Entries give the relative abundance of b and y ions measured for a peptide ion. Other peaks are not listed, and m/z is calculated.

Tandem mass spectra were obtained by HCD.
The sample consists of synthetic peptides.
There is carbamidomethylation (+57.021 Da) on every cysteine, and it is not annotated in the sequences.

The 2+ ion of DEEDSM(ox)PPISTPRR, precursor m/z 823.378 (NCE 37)
175.1190 , 422 (y(1))
245.0768 , 344 (b(2))
374.1194 , 155 (b(3))
413.7483 , 144 (y(7)²⁺)
428.2728 , 133 (y(3))
462.2747 , 999 (y(8)²⁺)
489.1464 , 133 (b(4))
529.3205 , 78 (y(4))
535.7924 , 44 (y(9)²⁺)
576.1784 , 144 (b(5))
579.3084 , 389 (y(10)²⁺)
616.3525 , 133 (y(5))
636.8219 , 33 (y(11)²⁺)
701.3432 , 67 (y(12)²⁺)
723.2138 , 22 (b(6))
729.4366 , 33 (y(6))
765.8645 , 133 (y(13)²⁺)
826.4894 , 189 (y(7))
923.5421 , 444 (y(8))

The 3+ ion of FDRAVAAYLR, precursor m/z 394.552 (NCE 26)
175.1190 , 180 (y(1))
226.1368 , 80 (y(3)²⁺)
245.6241 , 60 (b(4)²⁺)
261.6554 , 50 (y(4)²⁺)
263.1026 , 10 (b(2))
288.2030 , 380 (y(2))
295.1583 , 70 (b(5)²⁺)
297.1739 , 30 (y(5)²⁺)
330.6768 , 40 (b(6)²⁺)
419.2037 , 80 (b(3))
451.2664 , 979 (y(3))
460.2773 , 140 (y(8)²⁺)
490.2408 , 340 (b(4))
517.7907 , 579 (y(9)²⁺)
522.3035 , 999 (y(4))
589.3093 , 490 (b(5))
593.3406 , 819 (y(5))
660.3464 , 450 (b(6))
692.4090 , 20 (y(6))
731.3835 , 190 (b(7))
894.4468 , 20 (b(8))

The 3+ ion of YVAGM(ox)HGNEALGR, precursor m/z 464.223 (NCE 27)
175.1190 , 20 (y(1))
232.1404 , 40 (y(2))
263.1390 , 140 (b(2))
345.2245 , 30 (y(3))
416.2616 , 50 (y(4))
427.2174 , 150 (y(8)²⁺)
500.7351 , 50 (y(9)²⁺)
529.2458 , 120 (y(10)²⁺)
545.3042 , 30 (y(5))
564.7643 , 999 (y(11)²⁺)
614.2986 , 160 (y(12)²⁺)
659.3471 , 40 (y(6))
716.3686 , 170 (y(7))
853.4275 , 90 (y(8))

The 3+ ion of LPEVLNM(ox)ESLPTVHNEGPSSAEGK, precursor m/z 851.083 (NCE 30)
147.1128 , 210 (y(1))
204.1343 , 320 (y(2))
211.1441 , 240 (b(2))
333.1768 , 110 (y(3))
340.1867 , 380 (b(3))
404.2140 , 160 (y(4))
439.2551 , 420 (b(4))
491.2460 , 60 (y(5))
552.3392 , 130 (b(5))
556.7520 , 360 (y(11)²⁺)
606.2862 , 999 (y(12)²⁺)
666.3821 , 40 (b(6))
675.3308 , 130 (y(7))
705.3364 , 759 (y(14)²⁺)
732.3522 , 400 (y(8))
761.8784 , 80 (y(15)²⁺)
805.3945 , 200 (y(16)²⁺)
861.3948 , 220 (y(9))
869.9158 , 70 (y(17)²⁺)
942.4601 , 50 (b(8))
975.4378 , 360 (y(10))
1000.4549 , 270 (y(19)²⁺)
1029.4921 , 60 (b(9))
1056.9969 , 180 (y(20)²⁺)
1074.5176 , 70 (b(20)²⁺)
1106.5311 , 70 (y(21)²⁺)
1112.4967 , 430 (y(11))
1142.5762 , 170 (b(10))
1211.5651 , 50 (y(12))
1409.6655 , 340 (y(14))

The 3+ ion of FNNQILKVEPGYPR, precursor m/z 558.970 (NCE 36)
175.1190 , 70 (y(1))
262.1186 , 110 (b(2))
272.1717 , 100 (y(2))
295.1583 , 140 (y(5)²⁺)
376.1616 , 30 (b(3))
435.2350 , 30 (y(3))
473.2613 , 60 (y(8)²⁺)
492.2565 , 170 (y(4))
504.2201 , 50 (b(4))
529.8033 , 30 (y(9)²⁺)
589.3093 , 999 (y(5))
617.3042 , 40 (b(5))
707.3961 , 30 (y(12)²⁺)
718.3519 , 220 (y(6))
764.4175 , 40 (y(13)²⁺)
817.4203 , 300 (y(7))
945.5153 , 170 (y(8))
1058.5994 , 150 (y(9))
1171.6833 , 40 (y(10))